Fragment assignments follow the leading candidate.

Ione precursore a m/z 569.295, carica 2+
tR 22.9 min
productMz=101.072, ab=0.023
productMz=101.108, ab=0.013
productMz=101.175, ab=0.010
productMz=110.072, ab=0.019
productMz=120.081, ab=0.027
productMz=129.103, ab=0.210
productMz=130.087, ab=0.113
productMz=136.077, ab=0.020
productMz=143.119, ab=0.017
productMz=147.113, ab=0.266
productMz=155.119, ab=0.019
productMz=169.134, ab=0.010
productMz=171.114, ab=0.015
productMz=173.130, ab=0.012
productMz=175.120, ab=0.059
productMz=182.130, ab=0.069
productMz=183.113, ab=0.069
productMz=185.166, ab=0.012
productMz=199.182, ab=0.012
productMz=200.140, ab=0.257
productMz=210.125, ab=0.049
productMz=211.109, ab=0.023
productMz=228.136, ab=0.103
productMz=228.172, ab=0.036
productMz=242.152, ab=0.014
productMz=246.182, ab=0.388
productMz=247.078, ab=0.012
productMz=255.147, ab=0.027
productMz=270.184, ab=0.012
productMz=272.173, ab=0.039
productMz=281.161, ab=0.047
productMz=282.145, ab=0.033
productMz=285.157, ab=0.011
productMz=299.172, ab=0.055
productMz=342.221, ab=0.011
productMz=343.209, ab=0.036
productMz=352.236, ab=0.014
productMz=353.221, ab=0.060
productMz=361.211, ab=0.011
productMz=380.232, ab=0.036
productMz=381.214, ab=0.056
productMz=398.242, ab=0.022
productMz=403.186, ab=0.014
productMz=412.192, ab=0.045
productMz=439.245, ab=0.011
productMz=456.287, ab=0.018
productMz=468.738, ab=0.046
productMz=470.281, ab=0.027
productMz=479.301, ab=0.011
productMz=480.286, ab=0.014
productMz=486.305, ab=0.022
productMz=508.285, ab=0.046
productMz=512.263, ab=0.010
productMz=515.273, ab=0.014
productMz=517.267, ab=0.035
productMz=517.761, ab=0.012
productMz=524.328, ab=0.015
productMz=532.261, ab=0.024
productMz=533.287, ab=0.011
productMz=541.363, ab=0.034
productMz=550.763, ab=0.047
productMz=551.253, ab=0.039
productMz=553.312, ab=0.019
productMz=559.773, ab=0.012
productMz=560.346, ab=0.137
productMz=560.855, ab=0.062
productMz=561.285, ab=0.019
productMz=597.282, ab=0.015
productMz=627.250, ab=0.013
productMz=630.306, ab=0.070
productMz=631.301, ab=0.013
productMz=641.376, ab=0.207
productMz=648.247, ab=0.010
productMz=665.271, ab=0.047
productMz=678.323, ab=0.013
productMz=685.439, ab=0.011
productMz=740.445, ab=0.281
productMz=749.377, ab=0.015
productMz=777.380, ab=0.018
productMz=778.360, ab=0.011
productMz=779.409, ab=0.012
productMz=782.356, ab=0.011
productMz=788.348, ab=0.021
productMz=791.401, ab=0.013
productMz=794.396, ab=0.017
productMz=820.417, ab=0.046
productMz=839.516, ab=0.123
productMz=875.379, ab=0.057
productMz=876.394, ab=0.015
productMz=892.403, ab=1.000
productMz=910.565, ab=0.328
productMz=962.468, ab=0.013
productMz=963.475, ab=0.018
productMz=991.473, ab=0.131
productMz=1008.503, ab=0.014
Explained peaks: y1 at 147.11 | y2 at 246.18 | y3 at 361.21 | y4 at 508.29 | y6 at 779.41 | b2 at 228.14 | b5 at 630.31 | b6 at 777.38 | b7 at 892.40 | b8 at 991.47 | y1-H2O at 129.10 | y1-NH3 at 130.09 | y2-H2O at 228.17 | b2-H2O at 210.13 | b2-NH3 at 211.11 | b7-NH3 at 875.38 | a2 at 200.14 | a6 at 749.38 | a8 at 963.48 | Imm-K at 101.11 | Imm-F at 120.08
Candidate: NIMRDFDVK (near certain)
Elemental formula: C49H80N14O15S; Cleavages seen: 6 of 8; Measured neutral mass: 1136.575 Da; Stretches of unproven order: N1-I2, R4-D5
Probably mixed in: QVAVVANLAPR, charge 2, m/z 569.34; its peaks: y1 at 175.12 | y2 at 272.17 | b3 at 299.17 | y3 at 343.21 | b4 at 398.24 | y6 at 641.38 | y7 at 740.45 | y8 at 839.52

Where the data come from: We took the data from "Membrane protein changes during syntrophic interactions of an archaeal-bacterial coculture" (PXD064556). Organisms in this study: Nitratidesulfovibrio vulgaris str. Hildenborough and Methanococcus maripaludis S2. The study examines how membrane proteins change when the methanogenic archaeon Methanococcus maripaludis grows in syntrophic coculture with the bacterium Desulfovibrio vulgaris. Monocultures of each partner and cocultures were grown anaerobically in CCMA medium to stationary phase, in 5 biological replicates each, and analysed by label-free proteomics. The sample: material: whole cells; medium: CCMA medium, anaerobic, 37 °C; time: stationary phase. Proteolytic enzyme: trypsin. Fragmentation was carried out by HCD, with Orbitrap Exploris 480 as the instrument.